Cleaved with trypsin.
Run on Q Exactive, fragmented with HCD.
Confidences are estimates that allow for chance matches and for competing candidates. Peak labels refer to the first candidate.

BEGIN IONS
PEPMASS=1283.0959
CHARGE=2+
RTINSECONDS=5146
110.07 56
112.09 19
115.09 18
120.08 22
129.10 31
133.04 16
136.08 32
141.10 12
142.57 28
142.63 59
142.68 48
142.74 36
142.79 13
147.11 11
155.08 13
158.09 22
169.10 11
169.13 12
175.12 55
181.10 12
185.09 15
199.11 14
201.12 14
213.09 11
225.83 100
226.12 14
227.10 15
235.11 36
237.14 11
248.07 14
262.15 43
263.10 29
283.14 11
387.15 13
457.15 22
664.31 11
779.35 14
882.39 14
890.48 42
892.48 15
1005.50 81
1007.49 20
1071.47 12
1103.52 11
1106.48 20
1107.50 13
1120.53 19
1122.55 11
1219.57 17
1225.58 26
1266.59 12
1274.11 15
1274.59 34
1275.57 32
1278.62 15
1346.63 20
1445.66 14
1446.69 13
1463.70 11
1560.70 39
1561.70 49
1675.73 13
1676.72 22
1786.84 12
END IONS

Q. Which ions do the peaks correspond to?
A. 175.12 -> y1, 262.15 -> y2, 664.31 -> y5, 890.48 -> y7, 1005.50 -> y8, 1120.53 -> y9, 1346.63 -> y11, 1786.84 -> y15, 1225.58 -> y20^2+, 263.10 -> b2, 779.35 -> b6, 1106.48 -> b9, 1219.57 -> b10, 1445.66 -> b12, 1560.70 -> b13, 1675.73 -> b14, 158.09 -> y1-NH3, 235.11 -> a2, 1274.11 -> parent-H2O^2+, 1274.59 -> parent-NH3^2+, 457.15 -> int(PEN[Deamidated]D), 112.09 -> imm R-NH3, 120.08 -> imm F, 133.04 -> imm C(cam), 1561.70 -> b13 isotope, 1676.72 -> b14 isotope

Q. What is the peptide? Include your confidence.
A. DFLSC[Carbamidomethyl]RPTEIPEN[Deamidated]DILLC[Carbamidomethyl]ESR
Match confidence: 99%

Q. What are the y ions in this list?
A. y1, y2, y5, y7, y8, y9, y11, y15 and y20.

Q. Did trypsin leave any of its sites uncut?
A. Zero.

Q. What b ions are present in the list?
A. b2, b6, b9, b10, b12, b13 and b14.

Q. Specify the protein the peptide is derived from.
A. Protein polybromo-1 (PBRM1, Q86U86), residues 1240 to 1260.